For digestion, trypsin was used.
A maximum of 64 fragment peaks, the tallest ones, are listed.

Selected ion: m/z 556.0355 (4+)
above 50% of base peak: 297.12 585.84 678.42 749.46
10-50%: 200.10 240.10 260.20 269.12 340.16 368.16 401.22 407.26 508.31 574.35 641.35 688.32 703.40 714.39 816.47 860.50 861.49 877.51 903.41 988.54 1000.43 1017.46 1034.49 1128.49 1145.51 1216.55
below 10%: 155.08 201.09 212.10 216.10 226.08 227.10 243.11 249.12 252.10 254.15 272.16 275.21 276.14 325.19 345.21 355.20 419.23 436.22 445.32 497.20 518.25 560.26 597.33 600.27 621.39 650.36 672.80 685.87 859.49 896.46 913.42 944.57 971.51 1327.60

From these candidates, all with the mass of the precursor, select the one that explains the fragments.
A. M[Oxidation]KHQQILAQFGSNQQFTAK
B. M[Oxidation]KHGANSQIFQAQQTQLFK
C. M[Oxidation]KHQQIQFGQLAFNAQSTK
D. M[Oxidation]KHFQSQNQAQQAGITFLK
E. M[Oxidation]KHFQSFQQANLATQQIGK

D, that is, M[Oxidation]KHFQSQNQAQQAGITFLK. b and y ion matches: 1 for A, 2 for B, 1 for C, 15 for D and 4 for E.

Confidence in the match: confident, 99%
Labelled peaks: 678.42 -> y_6, 749.46 -> y_7, 1145.51 -> b_9, 508.31 -> y_4, 1017.46 -> b_8, 1216.55 -> b_10, 877.51 -> y_8, 1128.49 -> b_9-17, 407.26 -> y_3, 860.50 -> y_8-17, 260.20 -> y_2, 903.41 -> b_7, 200.10 -> internal QA, 988.54 -> y_9-17, 1000.43 -> b_8-17, 688.32 -> b_5, 249.12 -> internal TF, 243.11 -> internal QN, 600.27 -> b_10-17(2+), 254.15 -> internal GIT-18, 621.39 -> y_5, 272.16 -> internal GIT, 216.10 -> internal QS, 1327.60 -> b_11-17, 672.80 -> b_11(2+), 276.14 -> b_2, 896.46 -> y_16-17(2+), 859.49 -> y_8-18, 419.23 -> internal GITF, 560.26 -> b_4